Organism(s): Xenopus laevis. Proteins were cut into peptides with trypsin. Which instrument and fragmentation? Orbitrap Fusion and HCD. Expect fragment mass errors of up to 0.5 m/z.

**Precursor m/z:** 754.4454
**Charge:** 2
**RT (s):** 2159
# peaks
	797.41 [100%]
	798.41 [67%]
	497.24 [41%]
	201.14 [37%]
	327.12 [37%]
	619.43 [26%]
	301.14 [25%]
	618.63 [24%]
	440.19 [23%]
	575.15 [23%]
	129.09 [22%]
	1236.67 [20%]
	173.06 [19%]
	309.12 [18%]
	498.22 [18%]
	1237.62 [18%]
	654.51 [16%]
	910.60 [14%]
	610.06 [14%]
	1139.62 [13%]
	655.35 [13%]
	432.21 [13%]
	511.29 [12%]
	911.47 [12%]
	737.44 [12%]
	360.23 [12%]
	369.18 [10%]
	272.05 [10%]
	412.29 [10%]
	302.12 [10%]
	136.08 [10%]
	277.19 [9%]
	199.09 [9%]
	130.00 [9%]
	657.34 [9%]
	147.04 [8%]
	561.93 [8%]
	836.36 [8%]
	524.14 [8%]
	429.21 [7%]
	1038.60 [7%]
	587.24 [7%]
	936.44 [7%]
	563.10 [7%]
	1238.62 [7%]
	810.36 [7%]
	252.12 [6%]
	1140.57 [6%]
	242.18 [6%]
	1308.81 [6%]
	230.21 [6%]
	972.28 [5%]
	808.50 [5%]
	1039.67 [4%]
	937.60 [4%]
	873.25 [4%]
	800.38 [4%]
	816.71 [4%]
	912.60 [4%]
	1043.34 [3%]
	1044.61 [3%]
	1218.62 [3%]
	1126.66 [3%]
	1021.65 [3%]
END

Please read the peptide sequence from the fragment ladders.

The precursor m/z of 754.4454 at charge 2+ translates to a neutral mass of 1506.876 Da.

y series, read from the C-terminus, beginning at water plus a proton (19.018):
y1 147.04: +128.02 = K/Q
y3 301.14: +154.10 = a gap (could be G + P, in either order)
y4 429.21: +128.07 = K/Q
y6 587.24: +158.03 = a gap (could be A + S, or G + T, in either order)
y8 797.41: +210.17 = a gap (could be L/I + P, in either order)
y9 910.60: +113.19 = L/I
y10 1038.60: +128.00 = K/Q
y11 1139.62: +101.02 = T
y12 1236.67: +97.05 = P
Between the last y ion and the whole peptide (MH+): 271.21 = a gap (could be D + R, in either order)

Here is the b series, read from the N-terminus and starting from a proton (1.007):
b2 201.14: +200.13 = a gap (could be A + E, or C + P, or L/I + S, or T + V, in either order)
b3 272.05: +70.91 = A
b4 369.18: +97.13 = P
b(n) 808.50: +439.32 = a gap of unknown composition

Across the two ladders, b 808.50 to the complement of y 797.41: 97.02 = P
Across the two ladders, b 808.50 to the complement of y 587.24: 113.15 = L/I

Sequence with mass gaps: {200.13}APT(K/Q)LPL{158.03}(K/Q){154.10}(K/Q). Read L as L or I.

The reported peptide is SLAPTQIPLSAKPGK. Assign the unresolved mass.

200.13 = SL (calculated 200.116)
158.03 = SA (calculated 158.069)
154.10 = PG (calculated 154.074)
The whole peptide comes to 1506.877 Da, against 1506.876 measured.

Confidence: 0.99
Marked peaks:
y8 797.41
y8 M+1 798.41
b2 201.14
y3 301.14
y1-H2O 129.09
y12 1236.67
a2 173.06
y12 M+1 1237.62
y13^2+ 654.51
y9 910.60
y12-H2O^2+ 610.06
y11 1139.62
b4 369.18
b3 272.05
y4-NH3 412.29
y1 147.04
y4 429.21
y10 1038.60
y6 587.24
y11 M+1 1140.57
b8 808.50
y10 M+1 1039.67
y12-H2O 1218.62
y10-NH3 1021.65